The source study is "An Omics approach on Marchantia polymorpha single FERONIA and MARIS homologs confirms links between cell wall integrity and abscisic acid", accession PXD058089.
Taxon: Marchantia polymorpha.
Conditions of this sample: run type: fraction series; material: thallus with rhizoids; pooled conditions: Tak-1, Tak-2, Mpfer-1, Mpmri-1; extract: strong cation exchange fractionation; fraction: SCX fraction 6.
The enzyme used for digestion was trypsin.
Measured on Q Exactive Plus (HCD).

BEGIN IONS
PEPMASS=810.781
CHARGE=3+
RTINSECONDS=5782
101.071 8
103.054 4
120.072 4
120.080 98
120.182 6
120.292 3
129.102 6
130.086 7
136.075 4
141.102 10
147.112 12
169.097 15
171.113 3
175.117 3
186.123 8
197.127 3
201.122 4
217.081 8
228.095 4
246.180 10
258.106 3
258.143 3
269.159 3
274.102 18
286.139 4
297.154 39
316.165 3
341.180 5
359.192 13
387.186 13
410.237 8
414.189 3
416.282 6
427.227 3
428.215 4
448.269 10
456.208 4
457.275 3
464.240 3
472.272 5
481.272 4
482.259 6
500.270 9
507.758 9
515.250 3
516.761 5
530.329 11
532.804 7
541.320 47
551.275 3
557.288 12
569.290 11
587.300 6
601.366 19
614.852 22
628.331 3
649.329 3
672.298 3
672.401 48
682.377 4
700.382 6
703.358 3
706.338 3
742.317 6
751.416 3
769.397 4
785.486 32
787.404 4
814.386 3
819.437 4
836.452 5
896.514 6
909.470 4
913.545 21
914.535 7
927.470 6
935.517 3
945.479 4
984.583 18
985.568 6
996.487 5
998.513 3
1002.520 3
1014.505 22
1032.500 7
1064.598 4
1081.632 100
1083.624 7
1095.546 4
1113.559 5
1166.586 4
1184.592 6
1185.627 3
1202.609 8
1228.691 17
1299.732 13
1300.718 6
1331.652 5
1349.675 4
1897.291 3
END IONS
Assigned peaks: 147.11 is y(1), 246.18 is y(2), 416.28 is y(4), 530.33 is y(5), 601.37 is y(6), 672.40 is y(7), 785.49 is y(8), 913.55 is y(9), 457.28 is y(9)^2, 984.58 is y(10), 1081.63 is y(11), 541.32 is y(11)^2, 1228.69 is y(12), 614.85 is y(12)^2, 1299.73 is y(13), 217.08 is b(2), 274.10 is b(3), 387.19 is b(4), 500.27 is b(5), 587.30 is b(6), 700.38 is b(7), 945.48 is b(10), 1032.50 is b(11), 1202.61 is b(13), 1349.68 is b(14), 129.10 is y(1)-H2O, 130.09 is y(1)-NH3, 896.51 is y(9)-NH3, 1064.60 is y(11)-NH3, 532.80 is y(11)-NH3^2, 482.26 is b(5)-H2O, 569.29 is b(6)-H2O, 682.38 is b(7)-H2O, 769.40 is b(8)-H2O, 927.47 is b(10)-H2O, 1014.51 is b(11)-H2O, 1113.56 is b(12)-H2O, 1184.59 is b(13)-H2O, 359.19 is a(4), 472.27 is a(5), 141.10 is int PA-CO, 169.10 is int PA, 171.11 is int GL, 201.12 is int LS, 258.14 is int ASV, 286.14 is int DGL, 297.15 is int PAQ, 316.17 is int AFP, 410.24 is int PAQL, 481.27 is int PAQLA, 101.07 is Imm-Q, 120.08 is Imm-F
Best candidate: TDGLLSLSSASVAFPAQLAANGIVK
Certainty: 99%
Elemental formula: C108H180N28O35
Calculated mass: 2429.3166 Da
Matched intensity: 78%
Cleavages seen: 20 of 24
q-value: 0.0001